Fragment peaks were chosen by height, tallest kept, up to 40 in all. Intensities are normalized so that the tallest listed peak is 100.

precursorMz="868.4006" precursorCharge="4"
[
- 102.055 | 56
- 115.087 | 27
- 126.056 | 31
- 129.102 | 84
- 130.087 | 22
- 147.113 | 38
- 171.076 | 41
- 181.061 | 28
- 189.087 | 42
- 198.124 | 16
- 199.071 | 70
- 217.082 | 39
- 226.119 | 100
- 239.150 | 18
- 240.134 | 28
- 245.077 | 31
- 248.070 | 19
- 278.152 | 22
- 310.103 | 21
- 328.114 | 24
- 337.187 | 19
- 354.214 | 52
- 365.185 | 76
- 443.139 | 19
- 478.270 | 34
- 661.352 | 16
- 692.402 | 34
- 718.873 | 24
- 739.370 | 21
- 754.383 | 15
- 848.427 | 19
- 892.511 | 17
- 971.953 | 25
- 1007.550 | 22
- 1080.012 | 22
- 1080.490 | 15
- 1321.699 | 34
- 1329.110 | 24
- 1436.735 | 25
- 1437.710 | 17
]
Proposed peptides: {"ESEDPQKPGSSGLSESC(cam)STAN(deam)GEKDSITLISMK": "90%"}
Chemical formula: C140H232N38O60S2
Monoisotopic mass: 3469.5712 Da
Error: +0.6 ppm
Source protein: Endothelial cell-specific chemotaxis regulator (ECSCR, Q19T08)
Location: 156-188
Taxon: Homo sapiens
Order not shown by the fragments: E1-S2, E3-K7, P8-L13, S14-E15, S16-C17, S18-T19, G22-K24, S26-I27, T28-L29
Assigned peaks: {"147.113": "y1", "278.152": "y2", "365.185": "y3", "478.270": "y4", "692.402": "y6", "892.511": "y8", "1007.550": "y9", "1321.699": "y12", "661.352": "y12^2", "1436.735": "y13", "718.873": "y13^2", "754.383": "y14^2", "848.427": "y16^2", "971.953": "y18^2", "1080.012": "y20^2", "1329.110": "y26^2", "217.082": "b2", "129.102": "y1-18", "130.087": "y1-17", "199.071": "b2-18", "328.114": "b3-18", "443.139": "b4-18", "102.055": "a1", "189.087": "a2", "198.124": "PQ-28 internal", "226.119": "PQ internal", "245.077": "ED internal", "248.070": "SC(cam) internal", "354.214": "PQK internal"}

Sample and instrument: The sample was taken from Homo sapiens. Proteome profiling of primary human endothelial cells (HUVEC) and fibroblasts stimulated with interleukin 1-beta, fractionated into secreted, cytoplasmic and nuclear proteins, to define cell type-specific inflammatory signatures. This dataset holds the cytoplasmic fraction of untreated control endothelial cells only. Experimental condition: strain: HUVEC (primary human umbilical vein endothelial cells); material: endothelial cells; extract: cytoplasmic protein fraction; treatment: untreated control; method: Q Exactive, data-dependent acquisition, label-free. Proteins were subjected to digestion with trypsin. Peptides were fragmented with HCD.